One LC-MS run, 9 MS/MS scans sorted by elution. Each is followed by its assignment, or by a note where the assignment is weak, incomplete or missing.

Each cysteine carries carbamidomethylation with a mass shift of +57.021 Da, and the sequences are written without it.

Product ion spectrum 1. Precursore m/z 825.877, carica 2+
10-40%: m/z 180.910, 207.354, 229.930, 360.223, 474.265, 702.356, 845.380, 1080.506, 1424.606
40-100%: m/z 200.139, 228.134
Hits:
* NINNDTNYNNNNVK | 0.90
Share of listed intensity explained: 73%
Matched peaks: a2 (200.139) | b2 (228.134) | y3 (360.223) | y4 (474.265) | y6 (702.356) | y9 (1080.506)

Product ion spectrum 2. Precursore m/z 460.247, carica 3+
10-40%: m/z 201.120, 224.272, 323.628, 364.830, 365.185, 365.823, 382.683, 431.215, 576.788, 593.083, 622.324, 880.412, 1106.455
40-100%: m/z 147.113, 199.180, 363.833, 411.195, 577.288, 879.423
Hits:
* IISSVEQKEMSK | 0.90
Share of listed intensity explained: 39%
Matched peaks: y1 (147.113) | a2 (199.180) | y3 (365.185) | y5 (622.324) | y7 (879.423)

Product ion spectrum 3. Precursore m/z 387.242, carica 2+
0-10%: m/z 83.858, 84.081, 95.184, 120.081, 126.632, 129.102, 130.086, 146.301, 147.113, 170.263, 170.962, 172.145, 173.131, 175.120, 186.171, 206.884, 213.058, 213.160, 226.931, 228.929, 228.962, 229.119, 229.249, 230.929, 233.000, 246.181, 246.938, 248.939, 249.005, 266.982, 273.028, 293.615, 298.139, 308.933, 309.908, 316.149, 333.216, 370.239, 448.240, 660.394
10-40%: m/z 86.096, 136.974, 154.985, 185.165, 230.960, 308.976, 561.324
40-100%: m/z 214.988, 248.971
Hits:
* LVLDSVK | 0.95
Share of listed intensity explained: 26%
Matched peaks: imm(K-NH3) (84.081) | imm(L/I) (86.096) | y1-H2O (129.102) | y1-NH3 (130.086) | y1 (147.113) | a2 (185.165) | b2 (213.160) | y2 (246.181) | int(LDS-H2O) (298.139) | int(LDS) (316.149) | y3 (333.216) | y4 (448.240) | y5 (561.324) | y6 (660.394)

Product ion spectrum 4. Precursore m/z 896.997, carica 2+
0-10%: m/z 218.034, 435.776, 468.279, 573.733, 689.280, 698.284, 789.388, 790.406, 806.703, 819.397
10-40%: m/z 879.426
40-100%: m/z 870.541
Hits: no peptide assigned

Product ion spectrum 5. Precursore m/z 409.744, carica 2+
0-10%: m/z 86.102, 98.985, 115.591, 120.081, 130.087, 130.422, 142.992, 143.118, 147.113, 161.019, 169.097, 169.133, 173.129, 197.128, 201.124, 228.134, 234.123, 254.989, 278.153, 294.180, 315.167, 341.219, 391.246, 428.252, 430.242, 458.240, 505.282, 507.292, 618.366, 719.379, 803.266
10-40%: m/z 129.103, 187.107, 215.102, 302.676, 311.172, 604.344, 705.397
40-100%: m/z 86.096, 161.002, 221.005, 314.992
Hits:
* LSLNLMK | 0.95
Share of listed intensity explained: 26%
Matched peaks: imm(L/I) (86.096) | y1-H2O (129.103) | y1-NH3 (130.087) | y1 (147.113) | a2 (173.129) | b2 (201.124) | y2 (278.153) | int(SLN) (315.167) | int(LNL) (341.219) | b4 (428.252) | y4 (505.282) | y5 (618.366) | y6 (705.397)

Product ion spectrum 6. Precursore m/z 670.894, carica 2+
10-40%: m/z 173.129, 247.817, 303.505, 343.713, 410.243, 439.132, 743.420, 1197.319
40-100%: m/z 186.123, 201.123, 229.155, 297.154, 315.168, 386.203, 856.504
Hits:
* LGGSAVISLEGKPL | 0.90
Share of listed intensity explained: 71%
Matched peaks: int(IS-CO) (173.129) | int(GK) (186.123) | int(IS) (201.123) | y2 (229.155) | b4-H2O (297.154) | b4 (315.168) | b5 (386.203) | y7 (743.420) | y8 (856.504)

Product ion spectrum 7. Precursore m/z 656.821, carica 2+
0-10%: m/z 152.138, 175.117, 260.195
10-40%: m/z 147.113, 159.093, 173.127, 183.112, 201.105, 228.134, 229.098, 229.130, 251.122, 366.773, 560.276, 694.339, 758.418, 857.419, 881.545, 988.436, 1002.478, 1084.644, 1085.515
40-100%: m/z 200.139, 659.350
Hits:
* INPMYSDLFGR | 0.90
Share of listed intensity explained: 40%
Matched peaks: y1 (175.117) | a2 (200.139) | b2 (228.134) | y6 (694.339) | y7 (857.419) | y8 (988.436) | y9 (1085.515)

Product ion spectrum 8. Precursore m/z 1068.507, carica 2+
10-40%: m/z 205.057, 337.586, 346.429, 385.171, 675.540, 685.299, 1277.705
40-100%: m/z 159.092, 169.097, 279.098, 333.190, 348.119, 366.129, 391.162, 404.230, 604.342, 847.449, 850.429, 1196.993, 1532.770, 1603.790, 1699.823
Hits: no reliable match

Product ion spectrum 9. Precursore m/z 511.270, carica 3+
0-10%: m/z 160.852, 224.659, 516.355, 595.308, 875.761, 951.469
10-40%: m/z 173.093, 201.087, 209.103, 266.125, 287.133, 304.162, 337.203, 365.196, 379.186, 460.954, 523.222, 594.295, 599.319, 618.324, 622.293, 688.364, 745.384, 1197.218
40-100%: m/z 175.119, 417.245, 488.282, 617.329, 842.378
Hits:
* EETIKSVQEIAER | 0.95
Share of listed intensity explained: 52%
Matched peaks: int(AE-CO) (173.093) | y1 (175.119) | int(AE) (201.087) | y2-NH3 (287.133) | y2 (304.162) | y4 (488.282) | y5-H2O (599.319) | y5 (617.329) | y6 (745.384)

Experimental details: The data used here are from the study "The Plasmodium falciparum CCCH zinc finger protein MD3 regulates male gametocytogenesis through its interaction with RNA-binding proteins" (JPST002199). Conditions of this sample: organism: Plasmodium falciparum. Protease used: trypsin. The spectra were recorded with HCD fragmentation.